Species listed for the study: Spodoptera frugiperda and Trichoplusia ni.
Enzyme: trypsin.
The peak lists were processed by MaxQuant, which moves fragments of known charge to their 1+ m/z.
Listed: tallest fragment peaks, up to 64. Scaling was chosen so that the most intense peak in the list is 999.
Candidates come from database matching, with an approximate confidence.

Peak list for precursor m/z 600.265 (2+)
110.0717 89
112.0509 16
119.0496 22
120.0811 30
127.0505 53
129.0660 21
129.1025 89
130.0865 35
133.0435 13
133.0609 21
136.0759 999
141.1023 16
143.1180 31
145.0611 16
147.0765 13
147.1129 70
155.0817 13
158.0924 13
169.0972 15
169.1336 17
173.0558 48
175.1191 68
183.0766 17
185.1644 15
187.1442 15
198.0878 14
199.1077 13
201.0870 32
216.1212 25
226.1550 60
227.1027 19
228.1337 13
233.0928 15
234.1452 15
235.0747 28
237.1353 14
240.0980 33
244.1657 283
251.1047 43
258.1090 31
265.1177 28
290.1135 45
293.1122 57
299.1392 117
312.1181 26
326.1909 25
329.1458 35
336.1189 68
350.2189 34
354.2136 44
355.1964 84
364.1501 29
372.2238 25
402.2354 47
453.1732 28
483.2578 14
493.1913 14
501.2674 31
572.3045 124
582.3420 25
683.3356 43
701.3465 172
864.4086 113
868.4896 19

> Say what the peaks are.
136.08 -> immonium Y, 244.17 -> y2, 701.35 -> y6, 572.30 -> y5, 864.41 -> y7, 129.10 -> y1-18, 355.20 -> y3-17, 147.11 -> y1, 336.12 -> b3, 226.16 -> y2-18, 293.11 -> int(YE), 173.06 -> b2, 354.21 -> y3-18, 683.34 -> y6-18, 130.09 -> y1-17, 329.15 -> int(AEQ), 240.10 -> int(EQ-18), 201.09 -> int(EA), 258.11 -> int(EQ), 501.27 -> y4, 364.15 -> int(YEA), 265.12 -> int(YE-28), 372.22 -> y3, 183.08 -> int(EA-18), 145.06 -> a2, 493.19 -> int(YEAE), 483.26 -> y4-18

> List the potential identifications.
GDYYEAEQPK, probability 99%